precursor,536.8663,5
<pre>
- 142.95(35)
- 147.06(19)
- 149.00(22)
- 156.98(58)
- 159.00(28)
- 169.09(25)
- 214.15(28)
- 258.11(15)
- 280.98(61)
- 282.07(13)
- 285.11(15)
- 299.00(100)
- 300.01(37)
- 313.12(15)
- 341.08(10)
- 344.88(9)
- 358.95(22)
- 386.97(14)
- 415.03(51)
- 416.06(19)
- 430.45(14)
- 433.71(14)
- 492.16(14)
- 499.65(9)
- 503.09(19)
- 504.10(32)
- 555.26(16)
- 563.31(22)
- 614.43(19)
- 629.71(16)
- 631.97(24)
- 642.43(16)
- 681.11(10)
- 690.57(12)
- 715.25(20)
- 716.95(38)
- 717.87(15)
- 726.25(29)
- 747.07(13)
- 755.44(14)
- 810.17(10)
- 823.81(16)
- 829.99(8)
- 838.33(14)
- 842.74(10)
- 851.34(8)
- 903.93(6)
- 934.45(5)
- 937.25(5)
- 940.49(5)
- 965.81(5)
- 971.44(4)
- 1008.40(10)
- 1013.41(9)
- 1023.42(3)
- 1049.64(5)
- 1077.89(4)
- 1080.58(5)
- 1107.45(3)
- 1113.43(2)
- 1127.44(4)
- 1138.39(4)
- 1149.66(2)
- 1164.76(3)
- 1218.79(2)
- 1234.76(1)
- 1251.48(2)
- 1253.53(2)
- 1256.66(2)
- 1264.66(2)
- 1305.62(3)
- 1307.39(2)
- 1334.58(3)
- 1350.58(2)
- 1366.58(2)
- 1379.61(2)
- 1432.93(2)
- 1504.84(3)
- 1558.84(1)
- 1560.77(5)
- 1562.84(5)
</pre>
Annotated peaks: 147.06 = y1, 492.16 = y4, 563.31 = y5, 1251.48 = y11, 1305.62 = y23^2, 142.95 = b2, 214.15 = b3, 313.12 = b4, 156.98 = b4^2, 715.25 = b13^2, 823.81 = b15^2, 937.25 = b17^2, 1138.39 = b21^2, 258.11 = y2-18, 285.11 = a4
Plausible peptides:
  AAAVPVEFKEHHLSEVQNMASEEK: 99%
Mods: none
Bond coverage: 11 of 23
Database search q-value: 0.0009
Protein match: Isocitrate dehydrogenase [NAD] subunit, mitochondrial (Idh3b, Q91VA7)
Location: 72-95
Neutral mass: 2679.295 Da

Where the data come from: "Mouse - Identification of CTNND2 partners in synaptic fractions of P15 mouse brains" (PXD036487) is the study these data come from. Origin (species): Mus musculus. Recorded for this sample: strain: Swiss; material: brain synaptic membrane fraction; time: postnatal day 15. Protease: trypsin. Tandem mass spectra were obtained on Orbitrap Fusion by means of HCD fragmentation. Fragment masses are of low resolution, good to about 0.5 m/z.